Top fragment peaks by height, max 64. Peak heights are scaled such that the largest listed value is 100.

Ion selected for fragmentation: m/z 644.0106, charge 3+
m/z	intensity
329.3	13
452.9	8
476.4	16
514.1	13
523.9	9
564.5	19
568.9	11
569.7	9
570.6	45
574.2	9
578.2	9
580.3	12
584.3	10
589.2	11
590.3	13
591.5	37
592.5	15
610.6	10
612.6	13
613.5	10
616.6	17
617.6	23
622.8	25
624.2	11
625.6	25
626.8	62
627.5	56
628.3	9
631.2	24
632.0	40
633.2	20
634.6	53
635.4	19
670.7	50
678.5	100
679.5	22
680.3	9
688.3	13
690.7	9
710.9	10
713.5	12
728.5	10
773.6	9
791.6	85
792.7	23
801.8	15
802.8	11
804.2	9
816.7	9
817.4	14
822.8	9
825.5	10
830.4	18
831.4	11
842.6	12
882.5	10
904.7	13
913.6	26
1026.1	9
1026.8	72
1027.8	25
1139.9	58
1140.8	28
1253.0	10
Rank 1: LLDELEEALLISDFGPR
Estimated probability: 0.99
Explained intensity: 56%
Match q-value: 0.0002
Organism: Selaginella moellendorffii
Peak identities: 678.5: y6; 791.6: y7; 1026.8: b9; 626.8: b11²⁺; 1139.9: b10; 670.7: b12²⁺; 570.6: b10²⁺; 591.5: y5; 1140.8: b10 13C; 913.6: b8; 1027.8: b9 13C; 792.7: y7 13C; 679.5: y6 13C; 830.4: b15²⁺; 476.4: y4; 592.5: y5 13C; 801.8: b14²⁺; 904.7: y8; 514.1: b9²⁺; 329.3: y3; 842.6: b7; 1253.0: b11; 773.6: y7-H2O; 452.9: y8²⁺

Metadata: The sample was prepared from Selaginella moellendorffii. Sample conditions: run type: fraction series; material: green tissue; extract: native protein extract, size exclusion chromatography; fraction: SEC fraction 23. Digestion: trypsin. The instrument used was Orbitrap Fusion Lumos. Fragment tolerance: 0.5 m/z.